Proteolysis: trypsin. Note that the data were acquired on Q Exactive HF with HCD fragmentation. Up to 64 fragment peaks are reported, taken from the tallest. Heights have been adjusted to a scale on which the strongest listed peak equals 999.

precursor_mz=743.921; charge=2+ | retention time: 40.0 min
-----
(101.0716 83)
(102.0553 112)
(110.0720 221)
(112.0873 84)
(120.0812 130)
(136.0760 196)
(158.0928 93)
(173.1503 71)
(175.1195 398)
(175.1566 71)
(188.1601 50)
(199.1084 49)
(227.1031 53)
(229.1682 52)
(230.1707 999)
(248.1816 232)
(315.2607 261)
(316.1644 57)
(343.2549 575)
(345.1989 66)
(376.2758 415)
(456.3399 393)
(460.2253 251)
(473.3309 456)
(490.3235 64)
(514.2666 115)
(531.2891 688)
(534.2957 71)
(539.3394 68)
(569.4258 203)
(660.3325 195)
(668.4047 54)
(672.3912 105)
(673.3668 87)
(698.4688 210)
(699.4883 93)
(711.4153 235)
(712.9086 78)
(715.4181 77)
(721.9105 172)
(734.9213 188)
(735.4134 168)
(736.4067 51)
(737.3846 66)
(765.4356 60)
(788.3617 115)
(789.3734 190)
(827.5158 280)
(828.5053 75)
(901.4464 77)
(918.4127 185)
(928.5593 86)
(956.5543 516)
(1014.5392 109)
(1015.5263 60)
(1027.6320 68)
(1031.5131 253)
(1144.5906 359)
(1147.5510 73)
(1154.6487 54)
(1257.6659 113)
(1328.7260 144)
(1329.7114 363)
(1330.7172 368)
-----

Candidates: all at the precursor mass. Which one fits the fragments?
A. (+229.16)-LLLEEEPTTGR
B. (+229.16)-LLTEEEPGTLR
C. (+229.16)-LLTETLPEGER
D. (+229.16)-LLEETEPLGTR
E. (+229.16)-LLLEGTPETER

A, i.e. (+229.16)-LLLEEEPTTGR.

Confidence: high, 99%
Annotated peaks: 175.1195 is y1; 531.2891 is y5; 660.3325 is y6; 789.3734 is y7; 918.4127 is y8; 1031.5131 is y9; 1144.5906 is y10; 343.2549 is b1; 456.3399 is b2; 569.4258 is b3; 698.4688 is b4; 827.5158 is b5; 956.5543 is b6; 1154.6487 is b8; 158.0928 is y1-NH3; 316.1644 is y3-NH3; 514.2666 is y5-NH3; 315.2607 is a1; 928.5593 is a6; 734.9213 is precursor-H2O++; 735.4134 is precursor-NH3++; 199.1084 is int PT; 227.1031 is int EP; 102.0553 is imm(E); 112.0873 is imm(R-NH3); 230.1707 is intact tag